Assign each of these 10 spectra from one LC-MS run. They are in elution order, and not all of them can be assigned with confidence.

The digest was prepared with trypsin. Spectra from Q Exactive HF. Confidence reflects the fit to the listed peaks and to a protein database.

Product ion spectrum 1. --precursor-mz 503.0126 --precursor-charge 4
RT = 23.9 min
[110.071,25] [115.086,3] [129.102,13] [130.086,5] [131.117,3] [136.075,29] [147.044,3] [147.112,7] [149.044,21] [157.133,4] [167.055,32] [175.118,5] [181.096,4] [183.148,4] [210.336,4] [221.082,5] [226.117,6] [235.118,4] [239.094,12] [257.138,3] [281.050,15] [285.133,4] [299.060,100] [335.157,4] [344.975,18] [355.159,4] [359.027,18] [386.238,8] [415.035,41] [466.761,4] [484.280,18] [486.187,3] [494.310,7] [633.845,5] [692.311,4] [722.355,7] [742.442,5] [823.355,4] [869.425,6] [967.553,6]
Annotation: imm H (110.07) | y1-18 (129.10) | y1-17 (130.09) | imm Y (136.08) | y1 (147.11) | internal PQE (355.16) | y4 (386.24) | y9(2+) (484.28) | y7 (742.44) | y9 (967.55)
Assignment: YQQHGMSPLPQEVKPAAK (60%)

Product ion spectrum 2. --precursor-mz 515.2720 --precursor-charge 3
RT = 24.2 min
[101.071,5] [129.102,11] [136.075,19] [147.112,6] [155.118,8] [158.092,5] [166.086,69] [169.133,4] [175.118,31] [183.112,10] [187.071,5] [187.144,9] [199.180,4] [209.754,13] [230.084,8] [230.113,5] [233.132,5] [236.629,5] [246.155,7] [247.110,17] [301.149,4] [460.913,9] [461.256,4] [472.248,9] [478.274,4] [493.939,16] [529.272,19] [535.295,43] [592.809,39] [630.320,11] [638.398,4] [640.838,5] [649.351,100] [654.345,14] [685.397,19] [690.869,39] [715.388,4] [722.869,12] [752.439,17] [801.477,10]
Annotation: y1-17 (158.09) | y1 (175.12) | b2-64 (183.11) | b2 (247.11) | internal NSV (301.15) | y8(2+) (478.27) | precursor-64(3+) (493.94) | y9(2+) (535.30) | y10(2+) (592.81) | y11-17(2+) (640.84) | y11(2+) (649.35) | y6 (685.40) | y12-64(2+) (690.87) | y12(2+) (722.87)
Assignment: VM[+15.9949]IDNNRPNSVLR (99%)
Monoisotopic mass: 1542.7937 Da
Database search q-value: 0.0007
Stretches of unproven order: N6-R7, P8-L12

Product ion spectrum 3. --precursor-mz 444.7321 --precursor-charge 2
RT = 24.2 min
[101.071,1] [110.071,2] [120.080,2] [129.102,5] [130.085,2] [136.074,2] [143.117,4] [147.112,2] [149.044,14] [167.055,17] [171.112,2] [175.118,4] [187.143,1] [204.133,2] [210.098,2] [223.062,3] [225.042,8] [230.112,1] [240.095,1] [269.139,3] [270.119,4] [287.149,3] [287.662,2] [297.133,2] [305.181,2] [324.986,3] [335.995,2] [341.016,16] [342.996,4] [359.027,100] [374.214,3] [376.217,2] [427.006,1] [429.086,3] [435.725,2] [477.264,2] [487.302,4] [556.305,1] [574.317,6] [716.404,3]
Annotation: a1 (101.07) | y1-18 (129.10) | y1-17 (130.09) | y1 (147.11) | y2 (204.13) | a2 (287.15) | y6(2+) (287.66) | b2-18 (297.13) | y3 (305.18) | y4 (376.22) | precursor-18(2+) (435.73) | y5 (477.26) | y6-18 (556.31) | y6 (574.32)
Assignment: QWPTATGK (90%)
Monoisotopic mass: 887.4501 Da
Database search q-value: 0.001
Stretches of unproven order: Q1-W2

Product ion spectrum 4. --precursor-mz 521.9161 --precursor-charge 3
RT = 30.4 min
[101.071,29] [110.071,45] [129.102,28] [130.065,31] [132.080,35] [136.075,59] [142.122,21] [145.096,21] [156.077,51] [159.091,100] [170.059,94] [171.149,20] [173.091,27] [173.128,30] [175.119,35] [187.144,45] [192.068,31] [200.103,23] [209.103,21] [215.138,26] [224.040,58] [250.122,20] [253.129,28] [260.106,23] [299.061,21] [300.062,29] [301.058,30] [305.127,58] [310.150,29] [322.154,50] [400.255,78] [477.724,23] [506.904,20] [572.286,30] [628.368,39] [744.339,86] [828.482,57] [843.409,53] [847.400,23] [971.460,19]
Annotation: imm Q (101.07) | imm H (110.07) | imm Y (136.08) | y1 (156.08) | imm W (159.09) | y2 (253.13) | a2 (322.15) | y8-17(2+) (477.72) | y4 (572.29) | y6 (744.34) | y7 (843.41) | y8 (971.46)
Assignment: WYATAQVGDRYPH (99%)
Monoisotopic mass: 1562.7266 Da
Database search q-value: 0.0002
Stretches of unproven order: W1-A5, G8-D9, R10-Y11

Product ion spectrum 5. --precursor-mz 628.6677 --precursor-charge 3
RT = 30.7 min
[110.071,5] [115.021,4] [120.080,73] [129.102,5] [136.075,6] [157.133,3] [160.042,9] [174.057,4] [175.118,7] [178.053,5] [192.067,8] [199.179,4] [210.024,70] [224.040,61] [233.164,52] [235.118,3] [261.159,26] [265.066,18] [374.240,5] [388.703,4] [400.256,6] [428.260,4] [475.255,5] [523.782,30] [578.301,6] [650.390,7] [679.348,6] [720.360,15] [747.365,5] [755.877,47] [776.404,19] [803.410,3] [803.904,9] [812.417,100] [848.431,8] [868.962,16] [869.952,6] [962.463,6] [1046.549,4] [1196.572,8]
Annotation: imm H (110.07) | imm F (120.08) | y1 (175.12) | a2 (233.16) | internal PH (235.12) | b2 (261.16) | b3 (374.24) | y7(2+) (388.70) | internal LASR (428.26) | y5 (578.30) | y6 (679.35) | y13(2+) (720.36) | y14-17(2+) (747.37) | y14(2+) (755.88) | y7 (776.40) | y15-18(2+) (803.41) | y15-17(2+) (803.90) | y15(2+) (812.42) | y16(2+) (868.96) | y9 (962.46) | y11 (1196.57)
Assignment: FLLASRPHGEPTAANFR (99%)
Monoisotopic mass: 1882.9802 Da
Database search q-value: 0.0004
Stretches of unproven order: S5-R6, P7-H8, G9-E10, A13-F16

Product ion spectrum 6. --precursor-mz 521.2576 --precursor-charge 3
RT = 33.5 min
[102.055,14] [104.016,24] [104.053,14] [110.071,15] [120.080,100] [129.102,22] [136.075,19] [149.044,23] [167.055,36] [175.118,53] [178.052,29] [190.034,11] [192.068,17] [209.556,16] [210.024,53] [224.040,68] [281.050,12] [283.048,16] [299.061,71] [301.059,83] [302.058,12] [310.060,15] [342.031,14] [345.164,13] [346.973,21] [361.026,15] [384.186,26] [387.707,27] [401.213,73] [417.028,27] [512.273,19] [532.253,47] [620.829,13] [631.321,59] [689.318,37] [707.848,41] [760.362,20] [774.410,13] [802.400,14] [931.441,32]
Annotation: imm E (102.06) | imm M (104.05) | imm F (120.08) | y1 (175.12) | b5(2+) (345.16) | y3-17 (384.19) | y3 (401.21) | y4 (532.25) | y10(2+) (620.83) | y5 (631.32) | b5 (689.32) | y11(2+) (707.85) | y6 (760.36) | a6 (774.41) | b6 (802.40) | b7 (931.44)
Assignment: FC[+71.0371]RPNLEVMPER (90%)

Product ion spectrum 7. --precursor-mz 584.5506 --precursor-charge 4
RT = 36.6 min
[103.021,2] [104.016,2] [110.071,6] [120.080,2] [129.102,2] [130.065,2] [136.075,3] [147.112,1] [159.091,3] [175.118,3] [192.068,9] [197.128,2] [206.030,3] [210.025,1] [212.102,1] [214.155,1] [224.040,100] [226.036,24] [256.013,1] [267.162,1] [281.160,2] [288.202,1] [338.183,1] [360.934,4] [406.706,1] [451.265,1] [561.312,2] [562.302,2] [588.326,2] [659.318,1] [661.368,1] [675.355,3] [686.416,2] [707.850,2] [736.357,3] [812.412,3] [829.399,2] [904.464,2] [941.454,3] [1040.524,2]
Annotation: imm H (110.07) | imm Y (136.08) | imm W (159.09) | y1 (175.12) | a2 (214.16) | b5-18(2+) (281.16) | y2 (288.20) | y5(2+) (338.18) | y6(2+) (406.71) | y3 (451.27) | b5-18 (561.31) | b5-17 (562.30) | y4 (588.33) | y10(2+) (659.32) | b6-17 (661.37) | y5 (675.36) | y11(2+) (707.85) | y12(2+) (736.36) | y6 (812.41) | y13(2+) (829.40) | b8-17 (904.46) | y7 (941.45) | y8 (1040.52)
Assignment: QLLSHVWGPNYVEHSHYLR (99%)
Monoisotopic mass: 2334.1658 Da
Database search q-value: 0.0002
Stretches of unproven order: Q1-V6, N10-Y11

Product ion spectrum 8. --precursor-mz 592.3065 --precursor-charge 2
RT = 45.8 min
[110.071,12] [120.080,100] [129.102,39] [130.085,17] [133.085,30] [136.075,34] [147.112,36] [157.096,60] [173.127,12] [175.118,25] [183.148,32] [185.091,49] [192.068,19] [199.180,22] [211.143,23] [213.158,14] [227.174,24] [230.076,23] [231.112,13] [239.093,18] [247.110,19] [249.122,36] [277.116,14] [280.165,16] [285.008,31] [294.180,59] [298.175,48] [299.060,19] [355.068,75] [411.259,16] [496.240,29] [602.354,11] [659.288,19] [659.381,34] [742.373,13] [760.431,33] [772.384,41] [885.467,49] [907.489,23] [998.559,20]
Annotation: imm F (120.08) | y1 (175.12) | a2 (249.12) | b2 (277.12) | y5 (602.35) | y6 (659.38) | y7 (760.43) | y8 (907.49)
Assignment: EFFTGSLLNR (99%)
Monoisotopic mass: 1182.6033 Da
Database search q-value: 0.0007
Stretches of unproven order: E1-F2, S6-N9
Further peaks fit a co-eluting peptide: SPILLYSDFK/2 at m/z 591.82, with y1 (147.11) | b2 (185.09) | y2 (294.18) | b3 (298.18) | b4 (411.26) | y4 (496.24) | y6 (772.38) | y7 (885.47)

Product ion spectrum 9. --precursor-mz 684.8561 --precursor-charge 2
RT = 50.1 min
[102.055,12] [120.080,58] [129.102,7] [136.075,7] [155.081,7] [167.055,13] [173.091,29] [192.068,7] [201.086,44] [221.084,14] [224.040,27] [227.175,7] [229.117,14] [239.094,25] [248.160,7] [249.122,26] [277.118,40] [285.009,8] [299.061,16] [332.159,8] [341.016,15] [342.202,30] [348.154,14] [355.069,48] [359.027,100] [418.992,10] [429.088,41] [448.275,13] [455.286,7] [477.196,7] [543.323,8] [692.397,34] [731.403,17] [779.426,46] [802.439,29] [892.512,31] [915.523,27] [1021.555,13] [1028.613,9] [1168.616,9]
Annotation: imm E (102.06) | imm F (120.08) | y1-18 (129.10) | a2 (173.09) | b2 (201.09) | y2 (248.16) | internal SPF (332.16) | b3 (348.15) | y4 (448.28) | b4 (477.20) | y6 (692.40) | y7 (779.43) | y8 (892.51) | y9 (1021.56) | y10 (1168.62)
Assignment: AEFEISPFSLTK (99%)
Monoisotopic mass: 1367.6973 Da
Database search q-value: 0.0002
Stretches of unproven order: A1-E2, P7-F8, S9-L10, T11-K12
Further peaks fit a co-eluting peptide: IDLLLASTPLASR/2 at m/z 685.41, with b2 (229.12) | b3 (342.20) | b4 (455.29) | y5 (543.32) | y7 (731.40) | y8 (802.44) | y9 (915.52)

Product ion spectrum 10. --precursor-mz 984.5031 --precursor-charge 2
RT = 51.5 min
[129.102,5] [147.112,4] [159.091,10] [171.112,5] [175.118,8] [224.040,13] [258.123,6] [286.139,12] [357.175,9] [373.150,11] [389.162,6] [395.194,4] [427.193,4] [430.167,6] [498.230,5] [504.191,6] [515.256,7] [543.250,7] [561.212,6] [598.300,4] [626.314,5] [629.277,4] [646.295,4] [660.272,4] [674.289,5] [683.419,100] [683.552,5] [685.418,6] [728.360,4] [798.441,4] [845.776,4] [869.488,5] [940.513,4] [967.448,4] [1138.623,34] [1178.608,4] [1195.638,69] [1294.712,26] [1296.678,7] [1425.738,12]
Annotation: imm W (159.09) | b2 (171.11) | y1 (175.12) | internal AW (258.12) | b3 (286.14) | b4 (357.18) | internal DAW (373.15) | internal AWM (389.16) | internal DAWM (504.19) | a5 (515.26) | b5 (543.25) | a6 (646.30) | b6 (674.29) | y6 (683.42) | y7 (798.44) | y8 (869.49) | y9 (940.51) | y11 (1138.62) | y12-17 (1178.61) | y12 (1195.64) | y13 (1294.71) | y14 (1425.74)
Assignment: GIDAWMVGPTAADPALQVR (99%)
Monoisotopic mass: 1966.9935 Da
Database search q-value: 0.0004
Stretches of unproven order: G1-I2, P9-T10, P14-V18